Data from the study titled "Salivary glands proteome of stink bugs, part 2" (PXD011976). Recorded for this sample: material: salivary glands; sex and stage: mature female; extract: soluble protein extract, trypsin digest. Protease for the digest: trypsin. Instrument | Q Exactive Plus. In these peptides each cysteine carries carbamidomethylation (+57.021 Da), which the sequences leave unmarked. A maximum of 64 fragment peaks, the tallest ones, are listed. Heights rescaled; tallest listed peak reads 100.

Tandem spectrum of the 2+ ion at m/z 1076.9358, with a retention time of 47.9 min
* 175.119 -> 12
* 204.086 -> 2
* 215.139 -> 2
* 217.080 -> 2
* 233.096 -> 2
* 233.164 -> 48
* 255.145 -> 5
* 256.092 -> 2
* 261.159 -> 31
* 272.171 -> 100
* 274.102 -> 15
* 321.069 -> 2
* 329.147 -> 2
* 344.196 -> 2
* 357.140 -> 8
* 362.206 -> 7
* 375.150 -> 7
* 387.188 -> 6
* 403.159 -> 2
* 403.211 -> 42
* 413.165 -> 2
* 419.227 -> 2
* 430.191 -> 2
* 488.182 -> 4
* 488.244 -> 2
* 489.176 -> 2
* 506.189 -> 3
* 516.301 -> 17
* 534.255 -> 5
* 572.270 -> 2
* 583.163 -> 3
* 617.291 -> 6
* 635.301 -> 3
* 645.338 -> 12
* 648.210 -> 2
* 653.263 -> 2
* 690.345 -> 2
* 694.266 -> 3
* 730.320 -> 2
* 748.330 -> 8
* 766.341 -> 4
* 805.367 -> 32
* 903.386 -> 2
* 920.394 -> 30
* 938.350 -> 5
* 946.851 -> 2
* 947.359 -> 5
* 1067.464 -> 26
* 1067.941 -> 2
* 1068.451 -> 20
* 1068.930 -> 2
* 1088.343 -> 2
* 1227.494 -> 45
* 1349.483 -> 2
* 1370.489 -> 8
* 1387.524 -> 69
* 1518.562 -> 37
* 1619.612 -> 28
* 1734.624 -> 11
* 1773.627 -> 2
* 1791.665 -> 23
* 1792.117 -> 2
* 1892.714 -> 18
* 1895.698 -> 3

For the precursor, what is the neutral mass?
Applying (m/z − 1.00728) × 2 yields 2151.857 Da.

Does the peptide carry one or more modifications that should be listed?
No, there is none to report.

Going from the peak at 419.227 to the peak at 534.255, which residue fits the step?
The interval measures 115.028 and matches aspartate (D), residue mass 115.027.

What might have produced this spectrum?
FLTGDTMCCFDCELMPR, probability 0.99

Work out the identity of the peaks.
175.119: y1, 215.139: internal LT, 217.080: internal DT, 233.096: internal TM, 233.164: a2, 255.145: y2-NH3, 256.092: internal TGD-H2O, 261.159: b2, 272.171: y2, 274.102: internal TGD, 321.069: internal CC, 344.196: b3-H2O, 362.206: b3, 375.150: internal TGDT, 387.188: internal LTGD, 403.211: y3, 419.227: b4, 534.255: b5, 583.163: internal CCFD, 617.291: b6-H2O, 635.301: b6, 645.338: y5, 694.266: y10++, 748.330: b7-H2O, 766.341: b7, 805.367: y6, 920.394: y7, 938.350: y15-NH3++, 946.851: y15++, 1067.464: y8, 1227.494: y9, 1370.489: y10-NH3, 1387.524: y10, 1518.562: y11, 1619.612: y12, 1734.624: y13, 1791.665: y14, 1892.714: y15

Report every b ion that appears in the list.
b2, b3, b4, b5, b6 and b7.

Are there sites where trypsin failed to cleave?
None present.

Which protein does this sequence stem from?
Chloride intracellular channel (NEZAVI_LOCUS15233, A0A9P0HUD2), residues 118 to 134.